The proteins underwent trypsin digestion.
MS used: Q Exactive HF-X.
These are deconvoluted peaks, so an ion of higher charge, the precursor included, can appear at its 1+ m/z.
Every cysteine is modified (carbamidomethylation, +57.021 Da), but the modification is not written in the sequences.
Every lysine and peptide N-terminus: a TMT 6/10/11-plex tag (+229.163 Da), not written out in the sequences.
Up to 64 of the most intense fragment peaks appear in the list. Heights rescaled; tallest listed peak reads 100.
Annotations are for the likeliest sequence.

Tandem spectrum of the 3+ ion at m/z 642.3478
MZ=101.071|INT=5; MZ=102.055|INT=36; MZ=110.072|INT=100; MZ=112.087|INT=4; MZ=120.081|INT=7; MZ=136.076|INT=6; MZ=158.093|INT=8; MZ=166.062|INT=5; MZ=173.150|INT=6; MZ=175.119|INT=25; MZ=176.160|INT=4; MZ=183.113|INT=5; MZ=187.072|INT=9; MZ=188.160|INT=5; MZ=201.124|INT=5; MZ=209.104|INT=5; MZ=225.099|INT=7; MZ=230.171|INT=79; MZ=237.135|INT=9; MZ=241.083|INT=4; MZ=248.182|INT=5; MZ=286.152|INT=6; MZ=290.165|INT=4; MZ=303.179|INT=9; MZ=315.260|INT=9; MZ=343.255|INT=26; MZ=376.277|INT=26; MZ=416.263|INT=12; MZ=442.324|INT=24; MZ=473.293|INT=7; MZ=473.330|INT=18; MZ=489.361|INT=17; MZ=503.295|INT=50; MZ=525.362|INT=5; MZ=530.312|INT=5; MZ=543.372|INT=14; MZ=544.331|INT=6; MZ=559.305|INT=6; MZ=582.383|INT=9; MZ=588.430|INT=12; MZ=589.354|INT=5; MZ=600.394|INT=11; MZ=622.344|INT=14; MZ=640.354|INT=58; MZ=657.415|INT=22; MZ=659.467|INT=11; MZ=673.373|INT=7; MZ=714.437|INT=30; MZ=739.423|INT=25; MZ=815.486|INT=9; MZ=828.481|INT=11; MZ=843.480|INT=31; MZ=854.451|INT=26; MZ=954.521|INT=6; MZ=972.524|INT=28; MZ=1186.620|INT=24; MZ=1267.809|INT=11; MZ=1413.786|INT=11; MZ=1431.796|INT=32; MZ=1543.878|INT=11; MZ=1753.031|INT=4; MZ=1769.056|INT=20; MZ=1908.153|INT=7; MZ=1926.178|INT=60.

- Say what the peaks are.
  y1 +R at 175.119, y3 +GA at 303.179, y4 +L at 416.263, y5 +S at 503.295, y6 +H at 640.354, y7 +V at 739.423, y8 +D at 854.451, b1 +L at 343.255, b2 +V at 442.324, b3 +T at 543.372, b4 +G at 600.394, b5 +G at 657.415, b6 +G at 714.437, b7 +E at 843.480, b8 +E at 972.524, b10 +VD at 1186.620, y1-NH3 at 158.093, y3-NH3 at 286.152, y6-H2O at 622.344, b3-H2O at 525.362, b4-H2O at 582.383, b8-H2O at 954.521, a1 at 315.260, a7 at 815.486, internal VT-H2O at 183.113, internal GE at 187.072, internal VT at 201.124, internal HS at 225.099, internal VH at 237.135, E immonium at 102.055, H immonium at 110.072, R-NH3 immonium at 112.087, intact tag at 230.171

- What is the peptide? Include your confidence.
  LVTGGGEEVDVHSLGAR
Probability: 99%
Competing matches: -

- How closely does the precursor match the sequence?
  By calculation the m/z is 642.3478, which means an error of -0.1 ppm.

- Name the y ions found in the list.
  y1, y3, y4, y5, y6, y7 and y8.

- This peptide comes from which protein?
  Nucleoredoxin (NXN, Q6DKJ4), residues 13 to 29.

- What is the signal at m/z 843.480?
  mz=843.480; ion=b7; description=the first 7 residues (LVTGGGE), charge 1+